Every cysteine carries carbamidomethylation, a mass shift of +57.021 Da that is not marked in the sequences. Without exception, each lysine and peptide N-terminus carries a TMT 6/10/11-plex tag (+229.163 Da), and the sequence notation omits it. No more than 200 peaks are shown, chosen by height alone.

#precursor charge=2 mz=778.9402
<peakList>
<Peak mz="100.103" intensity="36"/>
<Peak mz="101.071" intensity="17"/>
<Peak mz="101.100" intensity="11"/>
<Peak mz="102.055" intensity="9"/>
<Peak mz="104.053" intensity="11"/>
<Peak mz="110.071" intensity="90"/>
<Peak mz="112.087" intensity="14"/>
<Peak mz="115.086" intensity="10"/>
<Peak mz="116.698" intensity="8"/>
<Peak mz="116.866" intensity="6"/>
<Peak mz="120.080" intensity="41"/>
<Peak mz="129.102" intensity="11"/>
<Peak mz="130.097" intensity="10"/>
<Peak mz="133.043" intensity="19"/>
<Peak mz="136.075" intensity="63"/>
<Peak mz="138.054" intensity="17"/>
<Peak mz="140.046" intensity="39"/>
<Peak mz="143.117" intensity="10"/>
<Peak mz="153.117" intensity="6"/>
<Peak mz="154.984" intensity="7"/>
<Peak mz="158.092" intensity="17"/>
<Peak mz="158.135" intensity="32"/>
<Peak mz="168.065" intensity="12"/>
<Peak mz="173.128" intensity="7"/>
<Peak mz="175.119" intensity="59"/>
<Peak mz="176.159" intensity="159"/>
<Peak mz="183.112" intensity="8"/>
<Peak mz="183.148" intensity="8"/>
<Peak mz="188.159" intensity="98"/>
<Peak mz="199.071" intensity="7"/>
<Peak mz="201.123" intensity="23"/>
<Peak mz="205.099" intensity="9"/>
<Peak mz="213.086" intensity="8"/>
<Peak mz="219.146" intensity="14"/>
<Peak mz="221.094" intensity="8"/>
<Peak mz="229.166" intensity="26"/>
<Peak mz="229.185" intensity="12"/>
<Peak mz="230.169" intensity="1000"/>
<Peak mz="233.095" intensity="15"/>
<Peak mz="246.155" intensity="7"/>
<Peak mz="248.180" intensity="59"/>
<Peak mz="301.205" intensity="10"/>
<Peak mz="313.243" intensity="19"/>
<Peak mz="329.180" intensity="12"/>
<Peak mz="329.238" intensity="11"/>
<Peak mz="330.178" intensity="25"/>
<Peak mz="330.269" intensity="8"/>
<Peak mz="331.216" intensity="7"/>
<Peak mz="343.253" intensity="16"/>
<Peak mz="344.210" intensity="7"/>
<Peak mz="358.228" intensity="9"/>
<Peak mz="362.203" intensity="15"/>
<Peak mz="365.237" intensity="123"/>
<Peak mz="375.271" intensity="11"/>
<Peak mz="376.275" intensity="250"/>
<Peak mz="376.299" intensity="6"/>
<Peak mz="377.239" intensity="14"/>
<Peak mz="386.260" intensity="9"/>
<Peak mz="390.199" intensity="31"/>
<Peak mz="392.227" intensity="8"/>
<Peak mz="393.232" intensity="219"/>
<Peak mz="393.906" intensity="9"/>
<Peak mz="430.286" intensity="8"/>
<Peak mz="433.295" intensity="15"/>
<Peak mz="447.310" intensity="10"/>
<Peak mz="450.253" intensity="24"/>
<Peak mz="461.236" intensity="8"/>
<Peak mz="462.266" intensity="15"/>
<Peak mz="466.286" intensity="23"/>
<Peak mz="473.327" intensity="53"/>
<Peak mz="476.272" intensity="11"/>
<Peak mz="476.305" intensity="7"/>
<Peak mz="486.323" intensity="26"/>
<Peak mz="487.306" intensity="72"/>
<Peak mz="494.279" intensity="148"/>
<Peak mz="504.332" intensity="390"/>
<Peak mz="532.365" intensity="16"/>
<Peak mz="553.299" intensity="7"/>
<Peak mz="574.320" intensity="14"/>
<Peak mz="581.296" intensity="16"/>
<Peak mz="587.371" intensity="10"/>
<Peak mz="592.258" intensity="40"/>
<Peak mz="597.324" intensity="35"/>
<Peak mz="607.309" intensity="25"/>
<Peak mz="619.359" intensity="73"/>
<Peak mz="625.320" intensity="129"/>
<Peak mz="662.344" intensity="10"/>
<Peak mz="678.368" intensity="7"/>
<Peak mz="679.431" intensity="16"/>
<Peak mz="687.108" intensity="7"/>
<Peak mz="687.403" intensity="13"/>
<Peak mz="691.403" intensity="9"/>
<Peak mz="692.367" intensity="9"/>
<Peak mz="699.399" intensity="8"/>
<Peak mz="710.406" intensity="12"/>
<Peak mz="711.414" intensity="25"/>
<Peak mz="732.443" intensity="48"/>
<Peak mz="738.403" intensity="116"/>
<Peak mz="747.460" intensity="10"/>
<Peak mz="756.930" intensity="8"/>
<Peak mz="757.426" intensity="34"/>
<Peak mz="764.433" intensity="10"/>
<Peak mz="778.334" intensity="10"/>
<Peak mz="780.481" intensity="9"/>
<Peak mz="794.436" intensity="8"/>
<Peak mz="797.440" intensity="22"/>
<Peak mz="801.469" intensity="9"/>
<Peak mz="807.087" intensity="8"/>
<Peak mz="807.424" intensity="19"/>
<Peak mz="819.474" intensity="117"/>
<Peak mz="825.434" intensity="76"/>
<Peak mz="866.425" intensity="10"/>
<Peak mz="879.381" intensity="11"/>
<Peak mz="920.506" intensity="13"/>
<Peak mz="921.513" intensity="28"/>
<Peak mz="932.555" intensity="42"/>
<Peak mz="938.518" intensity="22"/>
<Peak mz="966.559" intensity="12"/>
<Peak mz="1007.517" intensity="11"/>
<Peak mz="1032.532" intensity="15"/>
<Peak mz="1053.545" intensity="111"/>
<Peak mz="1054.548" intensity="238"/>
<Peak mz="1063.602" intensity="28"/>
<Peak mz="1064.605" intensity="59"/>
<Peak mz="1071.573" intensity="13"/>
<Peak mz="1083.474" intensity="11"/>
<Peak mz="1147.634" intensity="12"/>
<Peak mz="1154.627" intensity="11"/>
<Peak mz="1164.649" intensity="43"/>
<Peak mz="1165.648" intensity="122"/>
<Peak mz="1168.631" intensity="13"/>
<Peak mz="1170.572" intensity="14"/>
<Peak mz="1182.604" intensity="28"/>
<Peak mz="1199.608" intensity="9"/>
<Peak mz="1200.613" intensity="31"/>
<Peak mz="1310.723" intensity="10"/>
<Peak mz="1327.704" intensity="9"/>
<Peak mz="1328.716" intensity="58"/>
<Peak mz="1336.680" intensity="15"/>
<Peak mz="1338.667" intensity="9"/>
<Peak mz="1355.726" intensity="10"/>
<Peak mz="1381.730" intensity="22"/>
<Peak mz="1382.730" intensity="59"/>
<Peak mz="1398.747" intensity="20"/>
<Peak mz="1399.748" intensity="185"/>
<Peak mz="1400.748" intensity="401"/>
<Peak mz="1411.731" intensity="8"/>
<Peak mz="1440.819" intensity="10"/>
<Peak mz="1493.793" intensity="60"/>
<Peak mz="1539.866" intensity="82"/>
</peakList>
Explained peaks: 376.275 [y1 +K]; 504.332 [y2 +Q]; 619.359 [y3 +D]; 732.443 [y4 +L]; 819.474 [y5 +S]; 932.555 [y6 +L]; 1063.602 [y7 +M]; 1164.649 [y8 +T]; 393.232 [b1 +Y]; 494.279 [b2 +T]; 625.320 [b3 +M]; 738.403 [b4 +L]; 825.434 [b5 +S]; 938.518 [b6 +L]; 1053.545 [b7 +D]; 486.323 [y2-H2O]; 487.306 [y2-NH3]; 801.469 [y5-H2O]; 476.272 [b2-H2O]; 607.309 [b3-H2O]; 807.424 [b5-H2O]; 920.506 [b6-H2O]; 365.237 [a1]; 466.286 [a2]; 597.324 [a3]; 710.406 [a4]; 797.440 [a5]; 101.071 [imm Q]; 104.053 [imm M]; 136.075 [imm Y]; 230.169 [intact tag]
Best match: YTMLSLDQK
How sure: secure, 99%
Mods: only the fixed ones
Chemical formula: C64[13C]8H119N13[15N]2O20S
Calculated monoisotopic mass: 1555.8686 Da
Share of listed intensity explained: 51%
From protein: Uncharacterized protein (NEMVEDRAFT_v1g217462, A7STY6)
Residues: 590-598
Observed mass: 1555.866 Da
Residues the ladder does not order: none

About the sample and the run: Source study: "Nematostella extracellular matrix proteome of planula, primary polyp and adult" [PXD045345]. The biological material was derived from Nematostella vectensis. Sample conditions: material: decellularized mesoglea (extracellular matrix). The proteins were cleaved with trypsin. Instrument: Q Exactive.